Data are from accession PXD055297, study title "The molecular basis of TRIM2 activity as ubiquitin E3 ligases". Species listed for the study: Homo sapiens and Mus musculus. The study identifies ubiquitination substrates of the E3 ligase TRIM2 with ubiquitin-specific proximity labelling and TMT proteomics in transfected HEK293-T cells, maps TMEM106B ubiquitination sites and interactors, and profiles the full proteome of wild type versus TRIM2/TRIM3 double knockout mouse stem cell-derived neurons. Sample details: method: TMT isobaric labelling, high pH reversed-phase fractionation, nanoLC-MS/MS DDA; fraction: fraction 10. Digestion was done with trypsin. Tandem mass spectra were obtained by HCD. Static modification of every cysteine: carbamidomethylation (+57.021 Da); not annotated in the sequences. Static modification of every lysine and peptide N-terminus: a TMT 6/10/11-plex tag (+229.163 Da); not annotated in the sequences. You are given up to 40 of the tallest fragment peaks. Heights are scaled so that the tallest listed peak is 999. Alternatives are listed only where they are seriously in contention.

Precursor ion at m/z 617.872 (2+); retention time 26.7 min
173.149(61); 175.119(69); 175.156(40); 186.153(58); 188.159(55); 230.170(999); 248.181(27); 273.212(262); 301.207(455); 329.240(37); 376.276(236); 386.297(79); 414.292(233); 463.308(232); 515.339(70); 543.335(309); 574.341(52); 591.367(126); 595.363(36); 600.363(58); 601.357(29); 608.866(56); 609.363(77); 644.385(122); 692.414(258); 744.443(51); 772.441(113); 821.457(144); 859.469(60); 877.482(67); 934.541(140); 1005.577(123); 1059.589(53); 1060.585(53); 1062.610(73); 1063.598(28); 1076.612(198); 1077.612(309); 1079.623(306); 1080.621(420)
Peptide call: ALETQSK (0.99)
Chemical formula: C48[13C]8H97N11[15N]2O17
Theoretical neutral mass: 1233.7334 Da
Labelled peaks: y1 at 376.276 | y2 at 463.308 | y3 at 591.367 | y4 at 692.414 | y5 at 821.457 | y6 at 934.541 | b1 at 301.207 | b2 at 414.292 | b3 at 543.335 | b4 at 644.385 | b5 at 772.441 | b6 at 859.469 | y3-NH3 at 574.341 | a1 at 273.212 | a2 at 386.297 | a3 at 515.339 | a5 at 744.443 | prec-H2O^2+ at 608.866 | prec-NH3^2+ at 609.363 | tag ion at 230.170